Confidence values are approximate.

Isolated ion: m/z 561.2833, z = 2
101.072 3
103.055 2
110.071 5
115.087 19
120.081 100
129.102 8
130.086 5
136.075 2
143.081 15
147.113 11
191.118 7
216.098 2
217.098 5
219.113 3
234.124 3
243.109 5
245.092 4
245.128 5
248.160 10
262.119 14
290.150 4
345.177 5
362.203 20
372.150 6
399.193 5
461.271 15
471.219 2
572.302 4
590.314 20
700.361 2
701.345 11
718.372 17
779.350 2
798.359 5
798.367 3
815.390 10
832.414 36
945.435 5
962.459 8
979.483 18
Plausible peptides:
1. AAFNQEVNTK [99%]
Molecular formula: C48H76N14O17 | Calculated monoisotopic mass: 1120.5513 Da | Mass error: +0.7 ppm | Bonds covered: 8 of 9 | Order not shown by the fragments: none
Peak labels: [(147.113, "y1"), (248.160, "y2"), (362.203, "y3"), (461.271, "y4"), (590.314, "y5"), (718.372, "y6"), (832.414, "y7"), (979.483, "y8"), (143.081, "b2"), (290.150, "b3"), (129.102, "y1-H2O"), (130.086, "y1-NH3"), (345.177, "y3-NH3"), (572.302, "y5-H2O"), (700.361, "y6-H2O"), (701.345, "y6-NH3"), (815.390, "y7-NH3"), (962.459, "y8-NH3"), (115.087, "a2"), (191.118, "AF-CO internal"), (216.098, "NT internal"), (219.113, "AF internal"), (234.124, "FN-CO internal"), (243.109, "NQ internal"), (262.119, "FN internal"), (372.150, "NQE internal"), (471.219, "NQEV internal"), (101.072, "immonium Q"), (120.081, "immonium F")]

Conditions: In terms of species, the sample is from Danio rerio. The sample: material: larval heads. Cleavage enzyme: trypsin. Data were collected on Q Exactive. Peaks come from MaxQuant's processed lists, in which most multiply charged fragments are given as 1+.